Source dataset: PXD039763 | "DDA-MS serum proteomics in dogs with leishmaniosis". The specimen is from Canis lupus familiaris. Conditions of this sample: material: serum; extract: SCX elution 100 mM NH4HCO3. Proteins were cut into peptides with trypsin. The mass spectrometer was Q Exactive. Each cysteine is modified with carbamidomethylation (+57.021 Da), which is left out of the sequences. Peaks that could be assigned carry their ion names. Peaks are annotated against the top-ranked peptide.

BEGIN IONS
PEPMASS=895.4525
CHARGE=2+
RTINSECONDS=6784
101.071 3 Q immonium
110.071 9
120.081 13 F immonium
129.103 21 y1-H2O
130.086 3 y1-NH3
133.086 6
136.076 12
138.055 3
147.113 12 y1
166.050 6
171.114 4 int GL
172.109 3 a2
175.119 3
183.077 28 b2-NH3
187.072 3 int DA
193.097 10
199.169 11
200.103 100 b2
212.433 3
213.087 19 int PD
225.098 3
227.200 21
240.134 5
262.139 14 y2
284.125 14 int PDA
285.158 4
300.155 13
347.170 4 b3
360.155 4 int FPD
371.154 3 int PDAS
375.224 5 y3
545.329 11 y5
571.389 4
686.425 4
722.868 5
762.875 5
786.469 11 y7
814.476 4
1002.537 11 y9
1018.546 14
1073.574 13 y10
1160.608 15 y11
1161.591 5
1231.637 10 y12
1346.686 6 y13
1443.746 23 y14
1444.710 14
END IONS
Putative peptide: AQFPDASATDLQGLIDK (confidence 0.99)
Formula: C78H124N20O28
Calculated monoisotopic mass: 1788.8894 Da
Precursor mass error: +0.6 ppm
Intensity explained: 68%
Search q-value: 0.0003
Neutral mass: 1788.890 Da
Stretches of unproven order: A1-Q2, T9-D10, L11-Q12, G13-L14